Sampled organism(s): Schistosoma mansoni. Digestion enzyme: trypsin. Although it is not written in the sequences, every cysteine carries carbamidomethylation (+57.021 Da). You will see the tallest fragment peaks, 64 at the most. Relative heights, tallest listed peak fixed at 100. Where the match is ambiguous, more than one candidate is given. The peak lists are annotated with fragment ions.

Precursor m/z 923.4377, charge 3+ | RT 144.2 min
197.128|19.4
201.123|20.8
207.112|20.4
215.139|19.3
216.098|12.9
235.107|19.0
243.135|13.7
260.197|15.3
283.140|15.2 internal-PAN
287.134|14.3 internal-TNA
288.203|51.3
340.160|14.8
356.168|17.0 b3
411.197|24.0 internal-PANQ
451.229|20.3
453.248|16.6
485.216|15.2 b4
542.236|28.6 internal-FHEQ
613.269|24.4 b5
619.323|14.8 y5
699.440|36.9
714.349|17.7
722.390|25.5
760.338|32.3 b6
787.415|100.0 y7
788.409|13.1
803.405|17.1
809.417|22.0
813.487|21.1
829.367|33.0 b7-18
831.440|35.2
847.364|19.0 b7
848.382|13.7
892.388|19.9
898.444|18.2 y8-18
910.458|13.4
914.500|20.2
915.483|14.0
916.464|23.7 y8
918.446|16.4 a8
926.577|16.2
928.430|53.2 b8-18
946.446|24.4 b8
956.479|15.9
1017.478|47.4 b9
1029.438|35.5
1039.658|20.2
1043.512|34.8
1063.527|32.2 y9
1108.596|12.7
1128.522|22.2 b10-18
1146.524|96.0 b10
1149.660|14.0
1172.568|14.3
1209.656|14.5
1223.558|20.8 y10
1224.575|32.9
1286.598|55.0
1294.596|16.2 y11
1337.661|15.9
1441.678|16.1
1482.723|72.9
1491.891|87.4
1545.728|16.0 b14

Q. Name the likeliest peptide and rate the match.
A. AFHEQFSVAEITNACFEPANQMVK [90%]

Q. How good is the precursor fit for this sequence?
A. m/z calculated: 923.4318. Resulting error: +6.4 ppm.

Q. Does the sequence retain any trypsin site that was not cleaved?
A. No.

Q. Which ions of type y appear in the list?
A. y5, y7, y8, y9, y10 and y11.